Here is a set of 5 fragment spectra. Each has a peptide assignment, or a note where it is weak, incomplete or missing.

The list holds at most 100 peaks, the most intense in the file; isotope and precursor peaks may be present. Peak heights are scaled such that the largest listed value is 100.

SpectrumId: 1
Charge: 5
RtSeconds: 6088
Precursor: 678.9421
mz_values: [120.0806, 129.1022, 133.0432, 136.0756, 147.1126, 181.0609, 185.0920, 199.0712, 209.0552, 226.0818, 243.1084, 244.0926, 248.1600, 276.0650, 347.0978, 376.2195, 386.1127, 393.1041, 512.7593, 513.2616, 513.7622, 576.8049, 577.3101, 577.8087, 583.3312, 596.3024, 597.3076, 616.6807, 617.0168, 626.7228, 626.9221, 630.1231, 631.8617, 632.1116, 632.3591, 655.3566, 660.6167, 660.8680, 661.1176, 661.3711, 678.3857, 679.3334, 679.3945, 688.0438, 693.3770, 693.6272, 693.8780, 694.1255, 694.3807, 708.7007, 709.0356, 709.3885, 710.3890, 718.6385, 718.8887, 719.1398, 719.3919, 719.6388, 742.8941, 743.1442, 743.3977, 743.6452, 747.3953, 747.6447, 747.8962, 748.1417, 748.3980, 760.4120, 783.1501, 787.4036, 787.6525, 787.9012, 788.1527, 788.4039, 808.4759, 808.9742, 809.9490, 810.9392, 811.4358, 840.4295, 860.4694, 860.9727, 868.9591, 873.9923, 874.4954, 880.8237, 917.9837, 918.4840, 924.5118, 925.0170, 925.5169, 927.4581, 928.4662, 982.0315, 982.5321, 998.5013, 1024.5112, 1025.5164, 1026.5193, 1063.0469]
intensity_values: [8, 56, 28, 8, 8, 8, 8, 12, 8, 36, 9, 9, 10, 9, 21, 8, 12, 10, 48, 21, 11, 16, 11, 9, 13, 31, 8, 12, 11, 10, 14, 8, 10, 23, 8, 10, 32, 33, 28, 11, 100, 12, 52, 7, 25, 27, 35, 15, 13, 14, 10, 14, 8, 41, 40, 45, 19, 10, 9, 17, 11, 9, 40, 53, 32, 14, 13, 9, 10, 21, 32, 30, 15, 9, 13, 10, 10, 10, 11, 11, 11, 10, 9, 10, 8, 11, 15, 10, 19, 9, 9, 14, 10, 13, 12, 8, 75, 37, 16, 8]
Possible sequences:
1. ENC[+57.0215]DTMDAAVRIAERIGVHVKPSMLGYAGTK picked at isotope +1 [90%]
Marked peaks:
mz,ion
129.10,y1-18
133.04,C(cam) immonium
136.08,Y immonium
147.11,y1
226.08,b2-18
244.09,b2
248.16,y2
376.22,y4
386.11,b3-18
512.76,y10^2+
513.26,y10^2+ 13C
513.76,y10^2+ 13C2
576.80,y11^2+
577.31,y11^2+ 13C
577.81,y11^2+ 13C2
596.30,y6
597.31,y6 13C
630.12,y29^5+
709.39,y7
710.39,y7 13C
840.43,y8
927.46,y9
928.47,y9 13C
1024.51,y10
1025.52,y10 13C
1026.52,y10 13C2

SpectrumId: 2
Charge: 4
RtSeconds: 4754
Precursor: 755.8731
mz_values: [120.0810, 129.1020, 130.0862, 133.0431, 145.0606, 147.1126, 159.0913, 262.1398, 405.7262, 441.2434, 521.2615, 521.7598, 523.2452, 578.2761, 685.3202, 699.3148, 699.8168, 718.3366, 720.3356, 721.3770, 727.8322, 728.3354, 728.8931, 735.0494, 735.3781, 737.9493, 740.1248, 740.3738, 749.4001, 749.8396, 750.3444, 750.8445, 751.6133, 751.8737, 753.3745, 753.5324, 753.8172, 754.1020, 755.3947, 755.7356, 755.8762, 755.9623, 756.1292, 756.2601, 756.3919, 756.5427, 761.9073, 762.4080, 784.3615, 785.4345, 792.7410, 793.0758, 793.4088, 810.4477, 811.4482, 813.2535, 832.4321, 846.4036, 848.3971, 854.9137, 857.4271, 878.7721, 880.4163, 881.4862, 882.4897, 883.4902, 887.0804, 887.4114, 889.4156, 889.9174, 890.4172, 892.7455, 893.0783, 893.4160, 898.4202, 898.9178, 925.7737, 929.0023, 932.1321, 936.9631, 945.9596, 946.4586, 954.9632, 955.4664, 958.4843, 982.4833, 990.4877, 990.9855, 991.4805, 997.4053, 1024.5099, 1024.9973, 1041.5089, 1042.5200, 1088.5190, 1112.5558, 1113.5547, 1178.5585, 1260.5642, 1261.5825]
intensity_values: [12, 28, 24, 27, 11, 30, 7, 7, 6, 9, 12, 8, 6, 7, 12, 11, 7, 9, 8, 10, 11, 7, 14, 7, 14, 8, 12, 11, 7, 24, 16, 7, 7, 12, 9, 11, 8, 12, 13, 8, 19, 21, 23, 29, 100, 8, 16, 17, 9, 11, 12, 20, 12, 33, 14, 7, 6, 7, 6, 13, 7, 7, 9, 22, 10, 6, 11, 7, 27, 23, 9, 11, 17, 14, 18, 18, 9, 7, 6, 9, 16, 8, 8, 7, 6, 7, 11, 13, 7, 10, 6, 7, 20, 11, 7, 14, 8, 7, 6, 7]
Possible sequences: unidentified

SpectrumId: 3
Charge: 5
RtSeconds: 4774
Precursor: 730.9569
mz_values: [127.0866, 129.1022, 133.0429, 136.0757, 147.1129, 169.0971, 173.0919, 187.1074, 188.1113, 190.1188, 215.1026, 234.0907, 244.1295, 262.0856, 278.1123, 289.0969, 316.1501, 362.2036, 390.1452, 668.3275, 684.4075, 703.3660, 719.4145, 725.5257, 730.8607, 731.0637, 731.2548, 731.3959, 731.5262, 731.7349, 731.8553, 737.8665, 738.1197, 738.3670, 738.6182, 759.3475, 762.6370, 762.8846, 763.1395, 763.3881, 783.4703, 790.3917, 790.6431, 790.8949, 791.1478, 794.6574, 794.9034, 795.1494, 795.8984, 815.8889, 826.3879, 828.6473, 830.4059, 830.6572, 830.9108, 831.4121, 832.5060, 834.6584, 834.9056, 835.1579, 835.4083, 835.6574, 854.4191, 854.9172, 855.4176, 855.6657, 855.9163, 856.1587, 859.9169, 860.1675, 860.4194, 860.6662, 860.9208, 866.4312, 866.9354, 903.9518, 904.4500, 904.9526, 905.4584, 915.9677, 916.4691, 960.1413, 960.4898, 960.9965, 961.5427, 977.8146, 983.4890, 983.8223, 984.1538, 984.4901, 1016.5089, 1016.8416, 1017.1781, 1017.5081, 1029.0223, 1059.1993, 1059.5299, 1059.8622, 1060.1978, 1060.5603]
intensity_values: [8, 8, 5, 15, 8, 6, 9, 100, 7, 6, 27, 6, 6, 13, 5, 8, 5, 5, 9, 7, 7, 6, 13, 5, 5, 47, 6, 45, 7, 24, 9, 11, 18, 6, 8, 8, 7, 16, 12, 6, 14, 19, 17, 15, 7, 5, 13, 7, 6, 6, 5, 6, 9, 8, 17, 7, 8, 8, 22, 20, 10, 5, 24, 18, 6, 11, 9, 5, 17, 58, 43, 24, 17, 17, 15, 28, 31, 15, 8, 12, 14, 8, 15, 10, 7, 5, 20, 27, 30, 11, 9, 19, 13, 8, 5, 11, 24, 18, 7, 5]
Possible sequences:
1. DVTC[+57.0215]QVAYSRIEGDHIVC[+57.0215]AAYSH[+57.0215]ELPRYGVK [70%]
2. something else [30%]
Marked peaks:
mz,ion
129.10,y1-18
133.04,C(cam) immonium
136.08,Y immonium
147.11,y1
187.11,a2
188.11,a2 13C
215.10,b2
316.15,b3
390.15,int(TC[+57.0215]Q)
703.37,y11^2+
719.41,y6
832.51,y7
854.42,y14^2+
854.92,y14^2+ 13C
855.42,y14^2+ 13C2
855.92,y14^2+ 13C3
903.95,y15^2+
904.45,y15^2+ 13C
904.95,y15^2+ 13C2
905.46,y15^2+ 13C3
960.49,y16^2+
961.00,y16^2+ 13C
961.54,y8
983.49,y25^3+
983.82,y25^3+ 13C
984.15,y25^3+ 13C2
984.49,y25^3+ 13C3
1016.51,y26^3+
1016.84,y26^3+ 13C
1017.18,y26^3+ 13C2
1017.51,y26^3+ 13C3
1029.02,y17^2+
1059.20,y27^3+
1059.53,y27^3+ 13C
1059.86,y27^3+ 13C2
1060.20,y27^3+ 13C3

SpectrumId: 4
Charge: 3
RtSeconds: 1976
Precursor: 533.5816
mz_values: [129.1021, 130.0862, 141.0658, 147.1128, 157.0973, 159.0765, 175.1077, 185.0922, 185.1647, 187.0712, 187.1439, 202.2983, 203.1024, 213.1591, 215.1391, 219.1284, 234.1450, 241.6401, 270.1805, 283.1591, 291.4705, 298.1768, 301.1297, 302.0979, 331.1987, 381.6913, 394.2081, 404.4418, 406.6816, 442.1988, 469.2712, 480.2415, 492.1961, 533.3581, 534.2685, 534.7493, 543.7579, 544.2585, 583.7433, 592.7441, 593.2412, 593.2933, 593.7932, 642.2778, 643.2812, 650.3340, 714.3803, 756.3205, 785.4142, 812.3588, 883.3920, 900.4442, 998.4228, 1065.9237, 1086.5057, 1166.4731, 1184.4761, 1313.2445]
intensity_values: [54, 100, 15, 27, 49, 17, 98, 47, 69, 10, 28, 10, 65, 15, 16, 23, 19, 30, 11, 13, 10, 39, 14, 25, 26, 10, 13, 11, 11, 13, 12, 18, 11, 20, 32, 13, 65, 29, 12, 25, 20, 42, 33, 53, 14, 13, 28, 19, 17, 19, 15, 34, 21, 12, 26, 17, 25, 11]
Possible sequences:
1. TTLVGEDAGKES[+79.9663]PSK [95%]
Marked peaks:
mz,ion
129.10,y1-18
130.09,y1-17
147.11,y1
157.10,y3-18^2+
159.08,int(GE-28)
175.11,a2
185.09,b2-18
185.16,int(LV-28)
187.07,int(GE)
187.14,int(TL-28)
203.10,b2
213.16,int(LV)
215.14,int(TL)
234.15,y2
270.18,int(LVG)
298.18,b3-18
302.10,int(GED)
331.20,y3
406.68,y7^2+
442.20,y8^2+
543.76,y11-98^2+
544.26,y11-98^2+ 13C
583.74,y11-18^2+
592.74,y11^2+
593.24,y11^2+ 13C
593.29,y12-98^2+
593.79,y12-98^2+ 13C
642.28,y12^2+
714.38,y7-98
785.41,y8-98
812.36,y7
883.39,y8
900.44,y9-98
998.42,y9
1086.51,y11-98
1166.47,y11-18
1184.48,y11

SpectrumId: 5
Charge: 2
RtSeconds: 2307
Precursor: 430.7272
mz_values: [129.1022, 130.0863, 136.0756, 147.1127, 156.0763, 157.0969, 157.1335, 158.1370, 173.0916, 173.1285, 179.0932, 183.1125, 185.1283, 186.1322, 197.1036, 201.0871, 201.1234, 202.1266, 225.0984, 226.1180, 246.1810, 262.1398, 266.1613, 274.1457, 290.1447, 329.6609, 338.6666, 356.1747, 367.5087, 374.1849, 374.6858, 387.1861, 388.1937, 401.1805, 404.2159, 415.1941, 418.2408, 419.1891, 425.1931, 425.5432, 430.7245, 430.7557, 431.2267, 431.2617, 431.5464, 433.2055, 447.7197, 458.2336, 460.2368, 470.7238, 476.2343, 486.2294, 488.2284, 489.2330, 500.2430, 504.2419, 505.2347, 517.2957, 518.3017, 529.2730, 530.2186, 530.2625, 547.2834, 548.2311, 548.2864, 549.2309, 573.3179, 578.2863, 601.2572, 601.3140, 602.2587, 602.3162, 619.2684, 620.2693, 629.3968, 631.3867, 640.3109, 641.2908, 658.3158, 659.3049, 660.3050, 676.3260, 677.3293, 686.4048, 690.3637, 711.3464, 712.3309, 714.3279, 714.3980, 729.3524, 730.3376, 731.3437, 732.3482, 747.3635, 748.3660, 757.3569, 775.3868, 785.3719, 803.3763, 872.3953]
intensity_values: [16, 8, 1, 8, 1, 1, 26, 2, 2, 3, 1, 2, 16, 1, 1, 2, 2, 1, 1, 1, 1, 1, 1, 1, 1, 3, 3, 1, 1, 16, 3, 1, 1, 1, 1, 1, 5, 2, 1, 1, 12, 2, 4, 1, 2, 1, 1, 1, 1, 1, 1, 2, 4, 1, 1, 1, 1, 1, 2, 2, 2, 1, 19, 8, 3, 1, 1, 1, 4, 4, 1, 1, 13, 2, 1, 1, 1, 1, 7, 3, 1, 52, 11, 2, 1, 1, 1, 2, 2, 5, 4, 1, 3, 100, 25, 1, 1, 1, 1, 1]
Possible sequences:
1. IAEERDK [99%]
Marked peaks:
mz,ion
129.10,y1-18
130.09,y1-17
147.11,y1
157.13,a2
158.14,a2 13C
173.09,int(AE-28)
185.13,b2
186.13,b2 13C
201.09,int(AE)
262.14,y2
274.15,y4^2+
329.66,y5-18^2+
338.67,y5^2+
374.18,y6^2+
374.69,y6^2+ 13C
401.18,int(ERD)
415.19,int(EER)
418.24,y3
430.72,prec^2+
431.23,prec^2+ 13C
486.23,int(AEER)
529.27,y4-18
530.22,int(EERD)
530.26,y4-17
547.28,y4
548.29,y4 13C
658.32,y5-18
659.30,y5-17
660.31,y5-17 13C
676.33,y5
677.33,y5 13C
729.35,y6-18
730.34,y6-17
731.34,y6-17 13C
747.36,y6
748.37,y6 13C

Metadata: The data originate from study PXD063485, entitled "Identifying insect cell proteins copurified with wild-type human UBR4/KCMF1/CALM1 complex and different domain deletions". Taxon: Trichoplusia ni. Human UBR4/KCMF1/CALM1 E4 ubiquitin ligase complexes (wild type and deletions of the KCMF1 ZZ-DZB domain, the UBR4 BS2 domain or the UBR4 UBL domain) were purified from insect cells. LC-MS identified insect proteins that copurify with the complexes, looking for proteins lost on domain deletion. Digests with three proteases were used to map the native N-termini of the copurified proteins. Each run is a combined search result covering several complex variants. The sample: strain: High Five cells; material: purified recombinant human UBR4/KCMF1/CALM1 complex with copurified insect proteins; extract: HisTrap affinity and size-exclusion purification. Proteins were digested with trypsin. The mass spectrometer used was Orbitrap Exploris 480, with HCD as the fragmentation method.